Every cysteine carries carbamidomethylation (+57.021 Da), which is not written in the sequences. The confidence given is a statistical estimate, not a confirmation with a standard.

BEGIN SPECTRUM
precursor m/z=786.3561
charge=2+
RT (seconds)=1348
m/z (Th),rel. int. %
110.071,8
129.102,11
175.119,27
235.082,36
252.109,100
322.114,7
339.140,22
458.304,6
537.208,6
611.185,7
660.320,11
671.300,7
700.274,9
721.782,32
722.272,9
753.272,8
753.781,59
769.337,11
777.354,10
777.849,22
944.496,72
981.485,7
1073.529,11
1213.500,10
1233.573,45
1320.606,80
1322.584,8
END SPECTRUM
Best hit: NHSCEPCQTLAVR (confidence 0.99)
Mods: only the fixed ones | Calculated mass: 1570.6980 Da | Matched intensity: 71% | Protein's organism: Homo sapiens | Observed mass: 1570.698 Da | Stretches of unproven order: N1-H2, P6-T9, L10-V12
Peaks accounted for: y1 175.119; y4 458.304; y8 944.496; y9 1073.529; y10 1233.573; y11 1320.606; b2 252.109; b3 339.140; b2-NH3 235.082; b3-NH3 322.114; b5-NH3 611.185; precursor-H2O^2 777.354; precursor-NH3^2 777.849; Imm-H 110.071

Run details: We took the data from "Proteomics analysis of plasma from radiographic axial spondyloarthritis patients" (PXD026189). Species: Homo sapiens. Sample conditions: material: depleted plasma; treatment: adalimumab; clinical group: axial spondyloarthritis, responder. The digestion used trypsin. These spectra were measured on Q Exactive HF.